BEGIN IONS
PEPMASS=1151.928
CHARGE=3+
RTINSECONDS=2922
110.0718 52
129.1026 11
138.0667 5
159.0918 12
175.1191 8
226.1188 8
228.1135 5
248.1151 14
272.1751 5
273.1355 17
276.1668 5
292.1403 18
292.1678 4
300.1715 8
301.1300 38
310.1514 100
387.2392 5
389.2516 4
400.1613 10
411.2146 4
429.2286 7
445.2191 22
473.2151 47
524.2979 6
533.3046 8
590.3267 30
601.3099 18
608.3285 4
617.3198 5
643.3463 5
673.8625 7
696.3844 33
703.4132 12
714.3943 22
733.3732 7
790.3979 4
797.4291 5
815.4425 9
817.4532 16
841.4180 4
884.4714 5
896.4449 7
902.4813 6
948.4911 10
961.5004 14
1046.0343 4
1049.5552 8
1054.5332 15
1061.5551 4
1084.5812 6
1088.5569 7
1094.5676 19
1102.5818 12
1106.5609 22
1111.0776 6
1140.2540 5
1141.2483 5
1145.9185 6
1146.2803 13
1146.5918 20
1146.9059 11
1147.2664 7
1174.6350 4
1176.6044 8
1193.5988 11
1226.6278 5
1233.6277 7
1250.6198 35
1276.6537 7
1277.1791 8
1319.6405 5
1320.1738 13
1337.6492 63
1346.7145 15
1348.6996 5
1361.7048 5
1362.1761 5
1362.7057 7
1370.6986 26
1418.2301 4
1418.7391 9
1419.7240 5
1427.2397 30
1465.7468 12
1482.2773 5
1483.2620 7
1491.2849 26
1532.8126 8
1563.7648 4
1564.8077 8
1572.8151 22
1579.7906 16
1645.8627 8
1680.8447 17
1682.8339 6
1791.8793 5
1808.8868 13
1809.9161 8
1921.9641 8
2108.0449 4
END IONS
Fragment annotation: b3 (310.1514), y14 (1337.6492), H immonium (110.0718), b4 (473.2151), int HY (301.1300), y13 (1250.6198), b6-H2O (696.3844), y27(2+) (1427.2397), y6 (590.3267), y28(2+) (1491.2849), y26(2+) (1370.6986), a4 (445.2191), y11 (1106.5609), y29(2+) (1572.8151), b6 (714.3943), y30(3+) (1094.5676), b3-H2O (292.1403), b5 (601.3099), int HY-CO (273.1355), y17 (1680.8447), y16 (1579.7906), y8 (817.4532), y20(2+) (1054.5332), b12 (1346.7145), y19(2+) (961.5004), y25(2+) (1320.1738), y18 (1808.8868), y15 (1465.7468), W immonium (159.0918), y7 (703.4132), b10 (1102.5818), y12 (1193.5988), y9 (948.4911), b7 (815.4425), y27-H2O(2+) M+1 (1418.7391), y1 (175.1191), y22(2+) (1176.6044), y5 (533.3046), y19 (1921.9641), int LW (300.1715), y18-NH3(2+) (896.4449), y15(2+) (733.3732), int HYK (429.2286), b12(2+) (673.8625), y11-H2O (1088.5569), b11 (1233.6277), y24(2+) (1276.6537), precursor-H2O(3+) (1145.9185), b8 (902.4813), b10-H2O (1084.5812), y21(2+) (1111.0776), y2 (276.1668), y28-H2O(2+) (1482.2773), b7-H2O (797.4291), y14-H2O (1319.6405), int LW-CO (272.1751), b11(2+) (617.3198), y26-NH3(2+) (1362.1761), y18-NH3 (1791.8793), b8-H2O (884.4714), y20 (2108.0449), int YK (292.1678), y16(2+) (790.3979), y3 (389.2516), y27-H2O(2+) (1418.2301)
Rank 1: TAHYKLTSTVMLWLQTNKSGSGTMNLGGSLTR - confident
Explained intensity: 81%; Bond coverage: 27 of 31; From protein: F-actin-capping protein subunit beta (CAPZB, P47756); Precursor neutral mass: 3452.762 Da; Order not shown by the fragments: T1-A2, T9-V10, G22-T23, G28-S29

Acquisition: The sample under study is from Homo sapiens. Proteins were subjected to digestion with trypsin. The fragmentation method was HCD.